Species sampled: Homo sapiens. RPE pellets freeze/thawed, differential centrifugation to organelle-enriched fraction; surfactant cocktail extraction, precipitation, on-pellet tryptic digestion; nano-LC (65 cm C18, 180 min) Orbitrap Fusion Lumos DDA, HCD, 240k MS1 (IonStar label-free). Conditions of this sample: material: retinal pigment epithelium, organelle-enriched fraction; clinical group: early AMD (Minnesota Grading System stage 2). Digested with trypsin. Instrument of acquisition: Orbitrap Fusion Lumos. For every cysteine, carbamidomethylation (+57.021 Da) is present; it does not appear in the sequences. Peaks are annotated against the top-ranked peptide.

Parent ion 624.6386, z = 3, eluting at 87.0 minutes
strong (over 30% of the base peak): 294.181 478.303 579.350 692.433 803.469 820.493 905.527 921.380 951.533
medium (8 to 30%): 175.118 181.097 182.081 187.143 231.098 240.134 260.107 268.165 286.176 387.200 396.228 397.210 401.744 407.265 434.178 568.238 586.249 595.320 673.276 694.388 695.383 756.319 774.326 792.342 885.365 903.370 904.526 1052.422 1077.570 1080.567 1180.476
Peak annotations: y2 (294.181), y3 (407.265), y4 (478.303), y5 (579.350), y6 (692.433), y7 (820.493), y8 (951.533), y9 (1080.567), b8 (792.342), b9 (921.380), b10 (1052.422), b11 (1180.476), y7-NH3 (803.469), y7-H2O++ (401.744), b2-H2O (240.134), b6-H2O (586.249), b7-H2O (673.276), b8-H2O (774.326), b9-H2O (903.370), int TE (231.098), int MQ (260.107), int LTA-H2O (268.165), int LTA (286.176)
Candidates, best first:
#1 EKDGSSSTEMQLTAIFK: 0.99
Monoisotopic mass: 1870.8982 Da
Precursor mass error: -2.3 ppm
Intensity explained: 75%
Backbone bonds with an ion: 8 of 16
Source protein: Interphotoreceptor matrix proteoglycan 1 (IMPG1, Q17R60)
Position in protein: 293-309
Species: Homo sapiens
Residues the ladder does not order: E1-T8, F16-K17